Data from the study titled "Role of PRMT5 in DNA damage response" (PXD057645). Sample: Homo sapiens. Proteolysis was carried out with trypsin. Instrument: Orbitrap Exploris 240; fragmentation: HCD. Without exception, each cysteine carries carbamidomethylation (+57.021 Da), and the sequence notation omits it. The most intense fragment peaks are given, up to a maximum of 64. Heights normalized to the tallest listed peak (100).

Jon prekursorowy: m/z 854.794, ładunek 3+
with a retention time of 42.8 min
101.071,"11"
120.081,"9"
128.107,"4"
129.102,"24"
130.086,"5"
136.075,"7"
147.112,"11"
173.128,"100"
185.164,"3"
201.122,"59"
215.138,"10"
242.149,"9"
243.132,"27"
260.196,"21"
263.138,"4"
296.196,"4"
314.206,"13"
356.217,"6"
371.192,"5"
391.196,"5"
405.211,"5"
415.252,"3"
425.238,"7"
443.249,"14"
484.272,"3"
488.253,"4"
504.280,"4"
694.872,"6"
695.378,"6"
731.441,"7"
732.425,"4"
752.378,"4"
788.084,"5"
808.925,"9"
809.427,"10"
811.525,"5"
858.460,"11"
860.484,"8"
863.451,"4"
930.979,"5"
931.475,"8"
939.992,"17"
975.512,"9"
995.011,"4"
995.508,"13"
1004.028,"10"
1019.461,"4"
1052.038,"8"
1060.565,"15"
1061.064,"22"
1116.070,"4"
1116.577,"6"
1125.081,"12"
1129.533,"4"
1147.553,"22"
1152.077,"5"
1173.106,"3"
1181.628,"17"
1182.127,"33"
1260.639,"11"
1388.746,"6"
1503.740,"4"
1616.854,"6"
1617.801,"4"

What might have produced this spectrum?
TVLELQYVLDKLGDDEVRTDLK, near certain

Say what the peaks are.
101.071 imm(Q) | 129.102 y1-H2O | 130.086 y1-NH3 | 136.075 imm(Y) | 147.112 y1 | 173.128 a2 | 201.122 b2 | 215.138 internal LE-CO | 242.149 internal LQ | 243.132 internal LE | 260.196 y2 | 263.138 internal YV | 296.196 b3-H2O | 314.206 b3 | 356.217 internal LEL | 371.192 internal ELQ | 391.196 internal QYV | 405.211 internal LQY | 415.252 a4 | 425.238 b4-H2O | 443.249 b4 | 484.272 internal LELQ | 488.253 y8(2+) | 504.280 internal LQYV | 694.872 y12(2+) | 695.378 y12(2+) isotope | 731.441 y6 | 752.378 y13(2+) | 788.084 y20(3+) | 808.925 y14(2+) | 809.427 y14(2+) isotope | 858.460 y15(2+) | 860.484 y7 | 930.979 y16-H2O(2+) | 931.475 y16-NH3(2+) | 939.992 y16(2+) | 975.512 y8 | 995.011 y17-H2O(2+) | 995.508 y17-NH3(2+) | 1004.028 y17(2+) | 1052.038 y18-NH3(2+) | 1060.565 y18(2+) | 1061.064 y18(2+) isotope | 1116.070 y19-H2O(2+) | 1116.577 y19-NH3(2+) | 1125.081 y19(2+) | 1129.533 y10-H2O | 1147.553 y10 | 1152.077 b20(2+) | 1173.106 y20-NH3(2+) | 1181.628 y20(2+) | 1182.127 y20(2+) isotope | 1260.639 y11 | 1388.746 y12 | 1503.740 y13 | 1616.854 y14